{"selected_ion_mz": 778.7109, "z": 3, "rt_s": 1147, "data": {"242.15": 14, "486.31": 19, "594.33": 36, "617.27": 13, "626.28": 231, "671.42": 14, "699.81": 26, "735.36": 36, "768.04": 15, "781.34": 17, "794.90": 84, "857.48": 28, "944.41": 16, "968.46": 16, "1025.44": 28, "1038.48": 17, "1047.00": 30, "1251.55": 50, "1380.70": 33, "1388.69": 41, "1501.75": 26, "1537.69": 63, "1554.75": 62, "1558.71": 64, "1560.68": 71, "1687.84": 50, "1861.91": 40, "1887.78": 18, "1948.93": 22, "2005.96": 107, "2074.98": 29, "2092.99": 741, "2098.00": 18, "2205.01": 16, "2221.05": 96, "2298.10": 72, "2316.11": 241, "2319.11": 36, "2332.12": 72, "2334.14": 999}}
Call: LQSGSC[Propionamide]VSLSEDAEGEGKPTLR
Match confidence: probable, 90%
Formula: C95H160N28O38S | Explained intensity: 65% | Cleavages seen: 12 of 21 | Residues the ladder does not order: S10-E14, G15-E16, G17-K18, P19-R22
Peak assignments: 2334.14 is precursor; 2092.99 is y20; 2005.96 is y19; 2221.05 is y21; 794.90 is y15++; 1687.84 is y16; 1388.69 is y13; 1861.91 is y17; 1047.00 is y20++; 2074.98 is y20-H2O; 857.48 is y8; 1501.75 is y14; 1948.93 is y18; 486.31 is y4; 1038.48 is y20-NH3++; 242.15 is b2; 671.42 is y6

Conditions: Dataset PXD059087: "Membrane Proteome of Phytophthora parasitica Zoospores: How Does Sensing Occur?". The sample was sourced from Phytophthora nicotianae. The sample was digested using trypsin. Note that the instrument was timsTOF Pro.